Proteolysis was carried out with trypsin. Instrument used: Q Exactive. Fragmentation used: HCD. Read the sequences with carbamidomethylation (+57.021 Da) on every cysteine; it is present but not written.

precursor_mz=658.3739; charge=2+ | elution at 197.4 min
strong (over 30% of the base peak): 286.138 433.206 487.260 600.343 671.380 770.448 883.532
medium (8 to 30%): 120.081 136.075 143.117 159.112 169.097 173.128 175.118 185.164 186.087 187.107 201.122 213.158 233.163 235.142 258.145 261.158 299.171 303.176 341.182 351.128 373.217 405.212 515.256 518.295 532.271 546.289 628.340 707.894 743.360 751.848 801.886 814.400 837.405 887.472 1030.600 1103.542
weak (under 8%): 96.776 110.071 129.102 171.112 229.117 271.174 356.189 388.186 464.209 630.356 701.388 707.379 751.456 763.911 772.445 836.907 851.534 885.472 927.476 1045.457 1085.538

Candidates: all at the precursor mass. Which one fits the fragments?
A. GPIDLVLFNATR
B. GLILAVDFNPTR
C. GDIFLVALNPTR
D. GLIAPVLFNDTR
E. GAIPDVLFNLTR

C, GDIFLVALNPTR. b and y ions matched in the spectrum: 1 for A, 4 for B, 11 for C, 2 for D and 2 for E.

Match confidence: 0.90
What each peak is: y7 770.448, y6 671.380, y5 600.343, y8 883.532, y4 487.260, b3 286.138, b4 433.206, immonium F 120.081, internal IF 261.158, y1 175.118, y3 373.217, internal LV-CO 185.164, y9 1030.600, b5 546.289, internal IF-CO 233.163, internal DI-CO 201.122, a5 518.295, a4 405.212, internal VA-CO 143.117, internal LV 213.158, a3 258.145, internal ALN 299.171, y3-NH3 356.189, internal VA 171.112, internal DI 229.117